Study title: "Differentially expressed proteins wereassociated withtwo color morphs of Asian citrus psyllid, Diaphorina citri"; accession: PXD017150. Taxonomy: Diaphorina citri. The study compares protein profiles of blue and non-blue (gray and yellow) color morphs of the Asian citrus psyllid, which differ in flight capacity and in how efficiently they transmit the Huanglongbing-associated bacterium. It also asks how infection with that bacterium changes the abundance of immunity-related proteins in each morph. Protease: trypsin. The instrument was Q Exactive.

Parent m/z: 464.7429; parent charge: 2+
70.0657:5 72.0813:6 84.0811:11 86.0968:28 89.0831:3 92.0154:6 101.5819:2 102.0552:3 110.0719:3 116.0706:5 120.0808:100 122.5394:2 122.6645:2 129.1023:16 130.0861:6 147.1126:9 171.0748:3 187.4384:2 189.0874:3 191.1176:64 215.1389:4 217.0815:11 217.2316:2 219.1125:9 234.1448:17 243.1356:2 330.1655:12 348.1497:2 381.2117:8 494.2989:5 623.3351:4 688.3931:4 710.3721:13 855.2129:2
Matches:
* AFSELFSK (prob. 99%)
Modified residues: none
Monoisotopic mass: 927.4702 Da
Precursor mass error: +1.1 ppm
Share of listed intensity explained: 87%
Precursor neutral mass: 927.471 Da
Stretches of unproven order: A1-F2
Interpreted peaks: 84.0811 -> imm(K-NH3), 86.0968 -> imm(L/I), 102.0552 -> imm(E), 120.0808 -> imm(F), 129.1023 -> y1-H2O, 130.0861 -> y1-NH3, 147.1126 -> y1, 189.0874 -> int. SE-CO, 191.1176 -> a2, 215.1389 -> int. EL-CO, 217.0815 -> int. SE, 219.1125 -> b2, 234.1448 -> y2, 243.1356 -> int. EL, 330.1655 -> int. SEL, 381.2117 -> y3, 494.2989 -> y4, 623.3351 -> y5, 710.3721 -> y6